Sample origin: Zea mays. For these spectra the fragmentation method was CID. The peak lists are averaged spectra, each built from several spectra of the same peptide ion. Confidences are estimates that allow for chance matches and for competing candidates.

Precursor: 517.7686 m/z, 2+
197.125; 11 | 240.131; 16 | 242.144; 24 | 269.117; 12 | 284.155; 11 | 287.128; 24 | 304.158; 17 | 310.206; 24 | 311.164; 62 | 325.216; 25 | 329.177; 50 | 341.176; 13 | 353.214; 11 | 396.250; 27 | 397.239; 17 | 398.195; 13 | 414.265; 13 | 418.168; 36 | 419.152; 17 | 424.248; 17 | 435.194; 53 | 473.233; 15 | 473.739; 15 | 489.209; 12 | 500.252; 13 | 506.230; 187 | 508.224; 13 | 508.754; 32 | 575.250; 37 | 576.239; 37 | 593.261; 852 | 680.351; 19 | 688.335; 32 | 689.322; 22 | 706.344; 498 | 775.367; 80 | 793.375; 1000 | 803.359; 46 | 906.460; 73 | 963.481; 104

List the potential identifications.
AGLSLSAMER, probability 99%

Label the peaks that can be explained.
242.144 -> b3; 287.128 -> y2-NH3; 304.158 -> y2; 311.164 -> b4-H2O; 329.177 -> b4; 418.168 -> y3-NH3; 419.152 -> internal SAME; 424.248 -> b5-H2O; 435.194 -> y3; 473.233 -> y9-H2O 2+; 473.739 -> y9-H2O 2+ 13C; 489.209 -> y4-NH3; 506.230 -> y4; 508.754 -> precursor-H2O 2+; 575.250 -> y5-H2O; 576.239 -> y5-NH3; 593.261 -> y5; 688.335 -> y6-H2O; 689.322 -> y6-NH3; 706.344 -> y6; 775.367 -> y7-H2O; 793.375 -> y7; 906.460 -> y8; 963.481 -> y9

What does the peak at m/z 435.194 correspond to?
The peak at m/z 435.194 is y3: the last 3 residues (MER), charge 1+.

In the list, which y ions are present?
y2, y3, y4, y5, y6, y7, y8 and y9.

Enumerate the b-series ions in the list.
b3 and b4.